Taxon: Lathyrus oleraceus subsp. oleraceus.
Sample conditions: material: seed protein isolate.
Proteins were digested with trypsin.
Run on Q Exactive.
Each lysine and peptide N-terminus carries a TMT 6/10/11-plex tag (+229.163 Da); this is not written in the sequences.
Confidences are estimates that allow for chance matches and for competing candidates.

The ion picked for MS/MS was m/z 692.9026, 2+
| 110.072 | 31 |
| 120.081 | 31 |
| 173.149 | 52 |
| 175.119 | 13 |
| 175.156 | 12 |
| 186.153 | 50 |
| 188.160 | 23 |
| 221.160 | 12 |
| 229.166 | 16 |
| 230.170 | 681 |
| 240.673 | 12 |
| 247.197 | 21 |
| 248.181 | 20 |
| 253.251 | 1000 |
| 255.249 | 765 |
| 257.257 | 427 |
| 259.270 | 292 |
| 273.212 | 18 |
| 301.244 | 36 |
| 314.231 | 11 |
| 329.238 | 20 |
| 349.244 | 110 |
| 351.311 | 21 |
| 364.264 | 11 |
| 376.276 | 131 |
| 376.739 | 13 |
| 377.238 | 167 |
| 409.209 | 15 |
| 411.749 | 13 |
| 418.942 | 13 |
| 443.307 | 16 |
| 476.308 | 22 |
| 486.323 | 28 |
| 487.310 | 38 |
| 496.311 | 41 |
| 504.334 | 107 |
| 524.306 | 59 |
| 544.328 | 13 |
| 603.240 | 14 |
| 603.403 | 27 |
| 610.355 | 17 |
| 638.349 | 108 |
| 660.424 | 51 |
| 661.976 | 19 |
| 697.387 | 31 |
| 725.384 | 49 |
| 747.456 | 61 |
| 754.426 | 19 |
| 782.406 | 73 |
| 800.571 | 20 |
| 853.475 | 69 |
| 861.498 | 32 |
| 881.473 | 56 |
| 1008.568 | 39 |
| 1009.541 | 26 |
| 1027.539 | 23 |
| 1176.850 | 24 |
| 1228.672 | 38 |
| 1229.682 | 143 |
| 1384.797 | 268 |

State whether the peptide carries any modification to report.
No, none.

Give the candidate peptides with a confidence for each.
FFNSGVQK - 99%

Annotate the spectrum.
230.170 (intact tag), 1384.797 (precursor), 377.238 (b_1), 376.276 (y_1), 349.244 (a_1), 638.349 (b_3), 504.334 (y_2), 782.406 (b_5), 853.475 (a_6), 747.456 (y_5), 524.306 (b_2), 881.473 (b_6), 660.424 (y_4), 725.384 (b_4), 496.311 (a_2), 1008.568 (y_7), 487.310 (y_2-NH3), 861.498 (y_6), 120.081 (Imm-F), 697.387 (a_4), 486.323 (y_2-H2O), 603.403 (y_3), 610.355 (a_3)

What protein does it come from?
Dolichyl-diphosphooligosaccharide--protein glycosyltransferase 48 kDa subunit (KIW84_074332, A0A9D4VS27, Pisum sativum), residues 251 to 258.

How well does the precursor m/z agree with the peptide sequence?
Error in ppm: -0.7 (calculated m/z 692.9031).

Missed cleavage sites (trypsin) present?
Zero.